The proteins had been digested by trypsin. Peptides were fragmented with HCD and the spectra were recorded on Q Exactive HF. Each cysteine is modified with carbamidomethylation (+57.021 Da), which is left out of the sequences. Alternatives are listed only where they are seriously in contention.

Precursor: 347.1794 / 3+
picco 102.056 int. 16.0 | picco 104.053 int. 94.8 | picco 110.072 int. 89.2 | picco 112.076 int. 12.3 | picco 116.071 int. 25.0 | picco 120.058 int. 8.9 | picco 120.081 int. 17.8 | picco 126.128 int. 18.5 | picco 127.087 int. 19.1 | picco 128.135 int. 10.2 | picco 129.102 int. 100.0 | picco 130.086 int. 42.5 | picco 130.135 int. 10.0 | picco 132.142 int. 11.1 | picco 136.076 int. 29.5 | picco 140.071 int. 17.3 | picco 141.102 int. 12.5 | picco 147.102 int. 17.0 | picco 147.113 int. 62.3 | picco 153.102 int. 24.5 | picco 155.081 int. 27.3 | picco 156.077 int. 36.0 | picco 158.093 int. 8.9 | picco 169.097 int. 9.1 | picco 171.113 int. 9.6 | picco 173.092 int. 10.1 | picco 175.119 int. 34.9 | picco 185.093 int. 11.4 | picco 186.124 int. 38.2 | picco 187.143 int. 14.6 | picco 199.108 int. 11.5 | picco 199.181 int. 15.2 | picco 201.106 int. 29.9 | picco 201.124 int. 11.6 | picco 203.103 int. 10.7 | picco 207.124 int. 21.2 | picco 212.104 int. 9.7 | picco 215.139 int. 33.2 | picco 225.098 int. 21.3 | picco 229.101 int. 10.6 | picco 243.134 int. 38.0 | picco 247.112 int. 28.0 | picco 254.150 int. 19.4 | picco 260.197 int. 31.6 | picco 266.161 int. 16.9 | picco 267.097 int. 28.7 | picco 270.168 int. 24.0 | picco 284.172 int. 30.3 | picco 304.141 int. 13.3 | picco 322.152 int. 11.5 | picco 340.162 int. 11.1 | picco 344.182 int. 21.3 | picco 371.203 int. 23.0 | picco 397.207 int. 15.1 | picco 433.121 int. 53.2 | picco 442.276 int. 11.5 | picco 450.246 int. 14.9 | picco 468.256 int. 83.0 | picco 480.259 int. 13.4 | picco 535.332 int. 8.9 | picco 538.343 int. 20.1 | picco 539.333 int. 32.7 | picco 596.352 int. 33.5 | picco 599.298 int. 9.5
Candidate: LETPMPSHK
Conf.: confident
Other possibilities: nothing close
Theoretical neutral mass: 1038.5168 Da
Precursor mass error: -0.4 ppm
Share of listed intensity explained: 44%
Bond coverage: 7 of 8
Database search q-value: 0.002
Measured neutral mass: 1038.516 Da
Interpreted peaks: 147.113 y1, 284.172 y2, 371.203 y3, 468.256 y4, 599.298 y5, 243.134 b2, 344.182 b3, 129.102 y1-H2O, 130.086 y1-NH3, 266.161 y2-H2O, 450.246 y4-H2O, 340.162 y6-NH3 2+, 215.139 a2, 304.141 int. PSH-H2O, 322.152 int. PSH, 102.056 immonium E, 104.053 immonium M, 110.072 immonium H